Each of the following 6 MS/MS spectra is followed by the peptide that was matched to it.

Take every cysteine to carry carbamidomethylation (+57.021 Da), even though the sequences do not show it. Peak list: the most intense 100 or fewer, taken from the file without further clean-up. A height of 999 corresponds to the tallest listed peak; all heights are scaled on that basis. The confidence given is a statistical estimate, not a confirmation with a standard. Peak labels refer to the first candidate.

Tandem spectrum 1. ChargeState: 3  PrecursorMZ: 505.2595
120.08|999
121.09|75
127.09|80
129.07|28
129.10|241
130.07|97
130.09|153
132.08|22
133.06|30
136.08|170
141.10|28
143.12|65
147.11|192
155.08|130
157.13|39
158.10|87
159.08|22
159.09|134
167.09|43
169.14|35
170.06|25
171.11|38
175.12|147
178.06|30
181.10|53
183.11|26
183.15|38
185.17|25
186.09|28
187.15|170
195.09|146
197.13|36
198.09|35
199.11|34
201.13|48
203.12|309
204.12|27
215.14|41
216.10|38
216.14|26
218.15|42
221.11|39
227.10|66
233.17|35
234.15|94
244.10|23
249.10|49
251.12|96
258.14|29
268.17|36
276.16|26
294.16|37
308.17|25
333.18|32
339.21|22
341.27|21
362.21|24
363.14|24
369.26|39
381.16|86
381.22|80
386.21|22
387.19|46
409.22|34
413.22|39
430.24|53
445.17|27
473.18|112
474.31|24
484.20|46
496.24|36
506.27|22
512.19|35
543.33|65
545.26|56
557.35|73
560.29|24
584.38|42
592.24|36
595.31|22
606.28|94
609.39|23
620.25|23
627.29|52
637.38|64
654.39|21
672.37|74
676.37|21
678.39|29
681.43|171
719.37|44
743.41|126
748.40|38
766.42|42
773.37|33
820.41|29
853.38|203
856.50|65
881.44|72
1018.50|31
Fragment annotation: 147.11 y1 +K, 276.16 y2 +E, 606.28 y5 +SDQ, 719.37 y6 +I, 820.41 y7 +T, 215.14 b2 +TL, 409.22 b4 +GH, 595.31 b5 +W, 129.10 y1-H2O, 130.09 y1-NH3, 258.14 y2-H2O, 130.07 y2-NH3++, 386.21 y3-H2O, 387.19 y3-NH3, 251.12 y4-H2O++, 197.13 b2-H2O, 676.37 b6-H2O, 187.15 a2, 159.09 W immonium
Top hit: TLGHWVTISDQEK, secure
Calculated mass: 1512.7573 Da; Backbone bonds with an ion: 8 of 12; Source protein: Synaptojanin-2 (SYNJ2, O15056); Order not fixed by the main ion series: T1-L2, G3-H4, S9-Q11

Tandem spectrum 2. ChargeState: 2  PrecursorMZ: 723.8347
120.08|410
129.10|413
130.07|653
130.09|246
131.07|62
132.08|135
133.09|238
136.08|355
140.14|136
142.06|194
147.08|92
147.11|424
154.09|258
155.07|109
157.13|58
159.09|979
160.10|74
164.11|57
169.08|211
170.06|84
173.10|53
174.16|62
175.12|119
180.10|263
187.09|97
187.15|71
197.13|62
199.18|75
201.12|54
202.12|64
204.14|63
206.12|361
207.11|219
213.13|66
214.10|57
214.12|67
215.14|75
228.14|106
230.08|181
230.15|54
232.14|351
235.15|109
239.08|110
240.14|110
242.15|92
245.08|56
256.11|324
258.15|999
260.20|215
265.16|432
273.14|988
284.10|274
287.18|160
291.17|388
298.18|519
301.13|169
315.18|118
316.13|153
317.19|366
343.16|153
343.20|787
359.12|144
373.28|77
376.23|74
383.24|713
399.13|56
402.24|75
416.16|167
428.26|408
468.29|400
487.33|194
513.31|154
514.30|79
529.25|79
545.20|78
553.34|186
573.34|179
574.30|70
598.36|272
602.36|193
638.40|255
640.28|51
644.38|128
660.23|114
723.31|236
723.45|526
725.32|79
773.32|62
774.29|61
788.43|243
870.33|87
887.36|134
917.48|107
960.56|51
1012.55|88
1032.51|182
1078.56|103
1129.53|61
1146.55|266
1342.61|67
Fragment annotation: 147.11 y1 +K, 260.20 y2 +I, 373.28 y3 +L, 487.33 y4 +N, 602.36 y5 +D, 788.43 y6 +W, 917.48 y7 +E, 1032.51 y8 +D, 1146.55 y9 +N, 301.13 b2 +NW, 129.10 y1-H2O, 130.09 y1-NH3, 1129.53 y9-NH3, 284.10 b2-NH3, 273.14 a2, 343.16 int. DNL, 359.12 int. NDE, 416.16 int. WND, 529.25 int. WDNL, 159.09 W immonium, 160.10 W immonium iso1
Top hit: NWNDEWDNLIK, secure
Calculated mass: 1445.6575 Da; Backbone bonds with an ion: 9 of 10; Source protein: Tumor necrosis factor alpha-induced protein 3 (TNFAIP3, P21580); Order not fixed by the main ion series: N1-W2

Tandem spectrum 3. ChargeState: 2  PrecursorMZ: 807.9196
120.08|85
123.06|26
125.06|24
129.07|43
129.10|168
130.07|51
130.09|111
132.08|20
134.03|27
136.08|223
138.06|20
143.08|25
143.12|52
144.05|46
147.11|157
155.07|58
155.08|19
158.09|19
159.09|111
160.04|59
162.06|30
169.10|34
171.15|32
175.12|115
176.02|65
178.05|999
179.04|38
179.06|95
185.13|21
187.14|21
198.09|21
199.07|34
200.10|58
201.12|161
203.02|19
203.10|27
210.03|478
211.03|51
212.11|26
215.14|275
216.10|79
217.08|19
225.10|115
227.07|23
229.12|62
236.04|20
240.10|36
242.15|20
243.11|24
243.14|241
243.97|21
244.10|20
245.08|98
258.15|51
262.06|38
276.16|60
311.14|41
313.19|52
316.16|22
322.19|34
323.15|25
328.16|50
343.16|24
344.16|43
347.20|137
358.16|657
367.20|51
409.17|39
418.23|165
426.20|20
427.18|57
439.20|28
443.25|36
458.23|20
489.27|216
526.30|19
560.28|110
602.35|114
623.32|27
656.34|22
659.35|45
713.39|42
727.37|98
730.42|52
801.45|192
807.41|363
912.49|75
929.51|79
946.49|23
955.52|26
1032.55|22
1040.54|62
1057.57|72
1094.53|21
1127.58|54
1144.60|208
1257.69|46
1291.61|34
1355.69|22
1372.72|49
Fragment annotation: 147.11 y1 +K, 276.16 y2 +E, 347.20 y3 +A, 418.23 y4 +A, 489.27 y5 +A, 602.35 y6 +L, 730.42 y7 +Q, 801.45 y8 +A, 929.51 y9 +Q, 1057.57 y10 +Q, 1144.60 y11 +S, 1257.69 y12 +L, 1372.72 y13 +D, 243.14 b2 +IE, 358.16 b3 +D, 129.10 y1-H2O, 130.09 y1-NH3, 258.15 y2-H2O, 713.39 y7-NH3, 912.49 y9-NH3, 1040.54 y10-NH3, 1127.58 y11-NH3, 1355.69 y13-NH3, 215.14 a2, 313.19 int. AQL, 328.16 int. QQA, 343.16 int. AAAE, 344.16 int. SQQ
Top hit: IEDLSQQAQLAAAEK, secure
Calculated mass: 1613.8261 Da; Backbone bonds with an ion: 13 of 14; Source protein: Nascent polypeptide-associated complex subunit alpha (NACA, Q13765); Order not fixed by the main ion series: I1-E2

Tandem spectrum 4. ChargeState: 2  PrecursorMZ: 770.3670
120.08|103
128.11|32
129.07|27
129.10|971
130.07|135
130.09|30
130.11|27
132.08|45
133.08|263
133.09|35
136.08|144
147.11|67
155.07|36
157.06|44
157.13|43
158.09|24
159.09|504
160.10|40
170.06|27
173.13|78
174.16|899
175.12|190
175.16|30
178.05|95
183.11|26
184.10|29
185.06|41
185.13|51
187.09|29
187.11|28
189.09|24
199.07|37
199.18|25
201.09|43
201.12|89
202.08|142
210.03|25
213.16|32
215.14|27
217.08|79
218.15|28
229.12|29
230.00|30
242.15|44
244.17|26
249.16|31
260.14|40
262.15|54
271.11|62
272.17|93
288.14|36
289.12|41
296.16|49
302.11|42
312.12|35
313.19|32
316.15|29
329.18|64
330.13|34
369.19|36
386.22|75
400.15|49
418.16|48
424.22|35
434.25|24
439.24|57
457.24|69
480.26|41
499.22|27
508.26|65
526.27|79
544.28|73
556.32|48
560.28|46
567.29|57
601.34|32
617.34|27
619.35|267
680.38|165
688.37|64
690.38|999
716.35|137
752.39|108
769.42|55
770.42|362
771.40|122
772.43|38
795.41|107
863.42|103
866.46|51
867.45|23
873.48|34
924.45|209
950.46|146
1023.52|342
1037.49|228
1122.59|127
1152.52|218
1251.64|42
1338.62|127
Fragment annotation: 175.12 y1 +R, 480.26 y4 +TGF, 567.29 y5 +S, 680.38 y6 +I, 795.41 y7 +D, 924.45 y8 +E, 1023.52 y9 +V, 1122.59 y10 +V, 1251.64 y11 +E, 202.08 b2 +SN, 289.12 b3 +S, 418.16 b4 +E, 158.09 y1-NH3, 185.06 b2-NH3, 271.11 b3-H2O, 400.15 b4-H2O, 499.22 b5-H2O, 120.08 F immonium
Top hit: SNSEVVEDISTGFR, secure
Calculated mass: 1538.7213 Da; Backbone bonds with an ion: 10 of 13; Source protein: Tyrosine-protein kinase ITK/TSK (ITK, Q08881); Order not fixed by the main ion series: S1-N2, T11-F13

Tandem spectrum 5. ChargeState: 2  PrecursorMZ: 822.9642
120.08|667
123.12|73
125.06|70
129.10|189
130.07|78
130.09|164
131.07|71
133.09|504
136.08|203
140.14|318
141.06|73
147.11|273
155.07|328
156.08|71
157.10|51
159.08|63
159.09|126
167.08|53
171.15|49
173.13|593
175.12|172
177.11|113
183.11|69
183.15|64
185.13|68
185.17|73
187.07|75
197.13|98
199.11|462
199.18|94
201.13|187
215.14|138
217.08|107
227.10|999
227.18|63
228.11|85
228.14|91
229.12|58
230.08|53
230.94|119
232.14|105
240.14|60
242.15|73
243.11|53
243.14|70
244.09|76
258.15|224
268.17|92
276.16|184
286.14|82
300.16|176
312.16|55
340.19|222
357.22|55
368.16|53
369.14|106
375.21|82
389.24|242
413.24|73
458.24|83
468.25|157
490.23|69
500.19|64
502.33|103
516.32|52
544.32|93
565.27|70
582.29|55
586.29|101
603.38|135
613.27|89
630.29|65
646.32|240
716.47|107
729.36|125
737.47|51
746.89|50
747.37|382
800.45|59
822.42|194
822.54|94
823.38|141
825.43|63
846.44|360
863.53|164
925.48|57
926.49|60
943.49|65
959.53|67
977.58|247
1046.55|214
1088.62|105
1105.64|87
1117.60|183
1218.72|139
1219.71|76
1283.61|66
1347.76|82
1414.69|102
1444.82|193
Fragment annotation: 147.11 y1 +K, 276.16 y2 +E, 389.24 y3 +L, 502.33 y4 +L, 357.22 b3 +LKD, 729.36 b6 +WEG, 943.49 b8 +LT, 129.10 y1-H2O, 130.09 y1-NH3, 258.15 y2-H2O, 340.19 b3-NH3, 925.48 b8-H2O, 159.09 W immonium
Top hit: LKDWEGLTSLLLEK, probable
Calculated mass: 1643.9134 Da; Backbone bonds with an ion: 7 of 13; Order not fixed by the main ion series: L1-D3, W4-G6, L7-T8, S9-L10

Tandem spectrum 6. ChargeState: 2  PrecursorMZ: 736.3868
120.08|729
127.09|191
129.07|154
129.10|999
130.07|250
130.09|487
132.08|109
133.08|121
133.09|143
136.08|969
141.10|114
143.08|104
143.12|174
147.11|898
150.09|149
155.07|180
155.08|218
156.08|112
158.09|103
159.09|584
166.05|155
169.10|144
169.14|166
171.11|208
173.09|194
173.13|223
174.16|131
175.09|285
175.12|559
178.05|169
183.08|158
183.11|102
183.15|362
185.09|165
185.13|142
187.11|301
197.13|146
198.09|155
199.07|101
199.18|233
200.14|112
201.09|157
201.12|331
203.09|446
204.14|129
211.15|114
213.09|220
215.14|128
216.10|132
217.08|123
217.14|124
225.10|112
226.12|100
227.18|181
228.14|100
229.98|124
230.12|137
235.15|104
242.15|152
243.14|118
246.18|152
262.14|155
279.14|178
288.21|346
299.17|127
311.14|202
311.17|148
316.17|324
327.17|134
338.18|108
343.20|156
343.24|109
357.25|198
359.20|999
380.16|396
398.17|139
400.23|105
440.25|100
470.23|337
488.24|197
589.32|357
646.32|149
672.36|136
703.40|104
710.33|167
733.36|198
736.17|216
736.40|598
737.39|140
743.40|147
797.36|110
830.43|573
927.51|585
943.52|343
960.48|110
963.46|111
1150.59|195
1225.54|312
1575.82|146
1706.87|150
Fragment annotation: 147.11 y1 +K, 262.14 y2 +D, 359.20 y3 +P, 488.24 y4 +E, 672.36 y6 +AI, 743.40 y7 +A, 830.43 y8 +S, 943.52 y9 +I, 201.09 b2 +EA, 129.10 y1-H2O, 130.09 y1-NH3, 470.23 y4-H2O, 183.08 b2-H2O, 311.14 b3-H2O, 398.17 b4-H2O, 173.09 a2, 230.12 int. SAA, 343.20 int. ISAA
Top hit: EAQSLISAAIEPDK, secure
Calculated mass: 1470.7566 Da; Backbone bonds with an ion: 9 of 13; Source protein: Serine/arginine-rich splicing factor 11 (SRSF11, Q05519); Order not fixed by the main ion series: E1-A2, Q3-L5, A9-I10

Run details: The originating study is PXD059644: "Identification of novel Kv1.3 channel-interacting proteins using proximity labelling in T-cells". This one is from Homo sapiens. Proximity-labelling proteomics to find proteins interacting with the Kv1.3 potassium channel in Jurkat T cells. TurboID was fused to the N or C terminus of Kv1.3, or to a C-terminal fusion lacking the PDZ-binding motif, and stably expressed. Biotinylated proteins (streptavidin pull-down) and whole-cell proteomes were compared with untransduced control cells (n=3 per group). Protein digestion was performed with trypsin. Data were collected on Q Exactive. Fragments with a clear isotope pattern were recalculated as singly charged ions.